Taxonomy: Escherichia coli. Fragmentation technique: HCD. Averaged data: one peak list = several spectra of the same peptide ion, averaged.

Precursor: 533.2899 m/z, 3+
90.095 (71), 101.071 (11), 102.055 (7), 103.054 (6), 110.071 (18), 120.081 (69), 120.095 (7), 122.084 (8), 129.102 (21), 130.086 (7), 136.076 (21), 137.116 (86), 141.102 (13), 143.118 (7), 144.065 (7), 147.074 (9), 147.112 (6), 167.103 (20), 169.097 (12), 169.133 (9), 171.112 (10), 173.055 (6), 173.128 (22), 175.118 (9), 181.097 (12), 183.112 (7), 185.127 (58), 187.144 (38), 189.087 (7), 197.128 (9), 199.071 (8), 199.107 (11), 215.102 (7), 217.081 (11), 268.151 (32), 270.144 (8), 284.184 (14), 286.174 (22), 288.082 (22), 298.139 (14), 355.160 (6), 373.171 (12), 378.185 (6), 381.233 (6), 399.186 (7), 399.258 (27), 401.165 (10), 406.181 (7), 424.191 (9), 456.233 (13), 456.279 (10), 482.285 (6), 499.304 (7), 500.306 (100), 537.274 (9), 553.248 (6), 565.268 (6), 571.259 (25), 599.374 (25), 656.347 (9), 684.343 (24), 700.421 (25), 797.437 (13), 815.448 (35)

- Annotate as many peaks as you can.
  185.127 y1
286.174 y2
399.258 y3
500.306 y4
599.374 y5
700.421 y6
815.448 y7
284.184 b2
456.233 b4
571.259 b5
684.343 b6
797.437 y7-H2O
553.248 b5-H2O
656.347 a6
173.055 internal GD
189.087 internal DT-CO
199.071 internal DT-H2O
215.102 internal VD
217.081 internal DT
288.082 internal GDD
401.165 internal GDDI
424.191 internal K[Label:13C(6)15N(2)]GDD
120.081 immonium F

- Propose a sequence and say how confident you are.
  FK[Label:13C(6)15N(2)]GDDIVDTVTLTR[Label:13C(6)15N(4)] [99%]

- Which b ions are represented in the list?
  b2, b4, b5 and b6.

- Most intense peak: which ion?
  The signal at m/z 500.306 corresponds to y4, namely the last 4 residues (TLTR), charge 1+.

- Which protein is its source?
  Elongation factor P-like protein (yeiP, P0A6N8), residues 56 to 69.